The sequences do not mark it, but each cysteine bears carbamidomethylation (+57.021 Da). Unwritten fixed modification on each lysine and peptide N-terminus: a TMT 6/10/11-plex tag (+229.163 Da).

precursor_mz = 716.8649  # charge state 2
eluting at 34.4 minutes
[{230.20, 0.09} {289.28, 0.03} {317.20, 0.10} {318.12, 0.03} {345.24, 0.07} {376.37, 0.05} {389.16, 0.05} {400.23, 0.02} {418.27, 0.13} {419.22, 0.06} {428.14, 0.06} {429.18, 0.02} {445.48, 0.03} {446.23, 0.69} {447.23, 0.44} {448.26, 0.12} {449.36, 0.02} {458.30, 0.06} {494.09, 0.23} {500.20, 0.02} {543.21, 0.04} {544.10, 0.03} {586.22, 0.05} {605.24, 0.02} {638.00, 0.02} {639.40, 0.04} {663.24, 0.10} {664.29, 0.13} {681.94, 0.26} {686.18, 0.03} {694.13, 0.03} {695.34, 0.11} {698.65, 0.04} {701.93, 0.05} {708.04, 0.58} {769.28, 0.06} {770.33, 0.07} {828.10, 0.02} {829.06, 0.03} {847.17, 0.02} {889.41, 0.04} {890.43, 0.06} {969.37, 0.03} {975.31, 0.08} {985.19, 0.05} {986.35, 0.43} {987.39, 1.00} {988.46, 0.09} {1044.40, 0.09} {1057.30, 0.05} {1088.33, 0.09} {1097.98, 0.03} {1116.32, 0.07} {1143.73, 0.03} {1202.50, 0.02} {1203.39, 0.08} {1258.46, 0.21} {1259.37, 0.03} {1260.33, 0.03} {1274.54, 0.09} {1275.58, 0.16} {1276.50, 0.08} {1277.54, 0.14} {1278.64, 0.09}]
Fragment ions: 389.16 -> y3 | 605.24 -> y5 | 847.17 -> y7 | 975.31 -> y8 | 1088.33 -> y9 | 345.24 -> b1 | 458.30 -> b2 | 586.22 -> b3 | 1044.40 -> b7 | 1258.46 -> b9 | 500.20 -> y4-H2O | 317.20 -> a1 | 686.18 -> a4 | 708.04 -> precursor-H2O 2+ | 1259.37 -> b9 iso1
Proposed sequence: DLQQNSEVDR (0.99)
Modified residues: only the fixed ones
Formula: C55[13C]4H98N17[15N]O23
Precursor mass error: -0.3 ppm
Matched intensity: 21%
Source protein: Receptor-type tyrosine-protein phosphatase N2 (Ptprn2, P80560)
Residues: 306-315
Protein's organism: Mus musculus
Measured neutral mass: 1431.715 Da

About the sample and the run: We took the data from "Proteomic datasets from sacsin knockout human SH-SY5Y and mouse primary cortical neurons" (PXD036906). Taxon: Mus musculus. Proteins were cut into peptides with trypsin. The technique used to fragment the peptides was CID. Fragment masses are of low resolution, good to about 0.5 m/z.